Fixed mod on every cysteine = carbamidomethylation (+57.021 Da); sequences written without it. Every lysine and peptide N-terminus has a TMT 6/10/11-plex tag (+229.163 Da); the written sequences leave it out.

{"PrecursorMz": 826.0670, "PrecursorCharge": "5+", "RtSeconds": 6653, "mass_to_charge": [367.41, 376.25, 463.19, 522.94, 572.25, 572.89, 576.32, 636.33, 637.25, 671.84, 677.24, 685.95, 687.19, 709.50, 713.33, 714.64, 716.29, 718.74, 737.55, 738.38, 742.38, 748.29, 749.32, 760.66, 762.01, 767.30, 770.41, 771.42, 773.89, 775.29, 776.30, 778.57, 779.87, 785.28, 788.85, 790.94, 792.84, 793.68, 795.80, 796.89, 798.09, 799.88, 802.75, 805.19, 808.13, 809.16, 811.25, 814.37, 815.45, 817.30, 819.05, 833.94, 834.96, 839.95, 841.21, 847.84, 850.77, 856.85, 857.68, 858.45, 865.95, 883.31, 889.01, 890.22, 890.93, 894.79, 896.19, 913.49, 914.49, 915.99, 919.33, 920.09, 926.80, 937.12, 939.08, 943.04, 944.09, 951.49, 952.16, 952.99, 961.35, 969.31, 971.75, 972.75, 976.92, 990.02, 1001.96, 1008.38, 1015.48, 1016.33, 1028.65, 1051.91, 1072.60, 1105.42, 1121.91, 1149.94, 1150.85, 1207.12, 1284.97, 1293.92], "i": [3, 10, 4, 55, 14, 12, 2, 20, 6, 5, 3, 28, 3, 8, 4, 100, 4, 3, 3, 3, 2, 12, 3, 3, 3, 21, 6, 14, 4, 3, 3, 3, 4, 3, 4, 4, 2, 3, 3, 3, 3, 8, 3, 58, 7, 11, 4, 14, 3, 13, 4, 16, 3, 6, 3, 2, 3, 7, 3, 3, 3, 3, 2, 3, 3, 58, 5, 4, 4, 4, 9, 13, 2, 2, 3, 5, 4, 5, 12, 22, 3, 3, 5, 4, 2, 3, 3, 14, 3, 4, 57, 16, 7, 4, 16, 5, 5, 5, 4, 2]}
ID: ASLDRPFTDLESAFYSIVGLSSLGVQVPDVKK
Confidence in the match: 99%
Not ruled out: none in contention
Formula: C180[13C]12H308N41[15N]3O55
Intensity explained: 29%
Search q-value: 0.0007
Organism: Mus musculus
Order not fixed by the main ion series: A1-A13, F14-V18, G19-L23, P28-K31
Explained peaks: 376.25: y1 | 522.94: y5(2+) | 572.25: y6(2+) | 636.33: y7(2+) | 685.95: y8(2+) | 714.64: y9(2+) | 817.30: b13(2+) | 1121.91: b18(2+)

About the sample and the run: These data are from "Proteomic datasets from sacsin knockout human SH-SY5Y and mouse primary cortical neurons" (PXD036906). Origin (species): Mus musculus. Proteolysis: trypsin. Method used for fragmentation: CID. Fragment masses are of low resolution, good to about 0.5 m/z.